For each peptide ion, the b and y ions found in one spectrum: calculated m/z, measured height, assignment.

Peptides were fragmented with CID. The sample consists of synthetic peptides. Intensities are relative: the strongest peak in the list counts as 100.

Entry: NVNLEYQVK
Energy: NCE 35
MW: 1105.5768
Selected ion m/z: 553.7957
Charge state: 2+
214.12 <21.0> b2
246.18 <2.0> y2
328.16 <7.0> b3
374.24 <4.0> y3
441.25 <11.0> b4
447.24 <3.0> y7++
496.77 <6.0> y8++
537.30 <16.0> y4
570.29 <6.0> b5
666.35 <23.0> y5
733.35 <2.0> b6
779.43 <18.0> y6
861.41 <3.0> b7
893.47 <100.0> y7
960.48 <8.0> b8

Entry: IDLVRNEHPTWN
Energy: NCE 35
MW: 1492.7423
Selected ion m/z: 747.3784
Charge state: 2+
229.12 <1.0> b2
319.14 <5.0> y2
342.20 <2.0> b3
420.19 <3.0> y3
441.27 <2.0> b4
489.26 <6.0> b8++
517.24 <52.0> y4
527.25 <2.0> y8++
537.79 <3.0> b9++
576.78 <1.0> y9++
588.31 <19.0> b10++
597.37 <6.0> b5
633.32 <49.0> y10++
654.30 <6.0> y5
681.35 <11.0> b11++
690.84 <7.0> y11++
711.41 <11.0> b6
840.46 <11.0> b7
897.38 <3.0> y7
977.52 <100.0> b8
1053.49 <5.0> y8
1074.57 <1.0> b9
1175.62 <2.0> b10

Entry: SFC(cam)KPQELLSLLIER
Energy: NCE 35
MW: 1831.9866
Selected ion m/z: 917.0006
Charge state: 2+
304.16 <2.0> y2
395.14 <5.0> b3
417.25 <3.0> y3
523.23 <1.0> b4
530.33 <4.0> y4
643.41 <5.0> y5
655.89 <2.0> y11++
719.94 <12.0> y12++
730.45 <11.0> y6
748.34 <1.0> b6
799.95 <15.0> y13++
843.53 <8.0> y7
873.48 <3.0> y14++
877.39 <4.0> b7
956.61 <9.0> y8
990.47 <3.0> b8
1085.66 <5.0> y9
1103.56 <3.0> b9
1190.59 <5.0> b10
1213.72 <3.0> y10
1303.67 <4.0> b11
1310.77 <100.0> y11
1416.76 <3.0> b12
1438.86 <4.0> y12
1529.84 <2.0> b13
1658.88 <3.0> b14

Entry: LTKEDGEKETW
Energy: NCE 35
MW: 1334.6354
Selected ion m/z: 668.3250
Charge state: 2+
205.10 <8.0> y1
215.14 <3.0> b2
306.14 <21.0> y2
343.23 <6.0> b3
435.19 <2.0> y3
451.23 <2.0> b8++
472.28 <23.0> b4
515.76 <5.0> b9++
561.26 <100.0> y9++
563.28 <20.0> y4
566.28 <76.0> b10++
587.30 <32.0> b5
611.78 <41.0> y10++
644.33 <6.0> b6
692.33 <3.0> y5
749.35 <36.0> y6
773.37 <16.0> b7
864.37 <31.0> y7
901.46 <15.0> b8
993.42 <32.0> y8
1030.51 <16.0> b9
1121.51 <15.0> y9
1131.55 <18.0> b10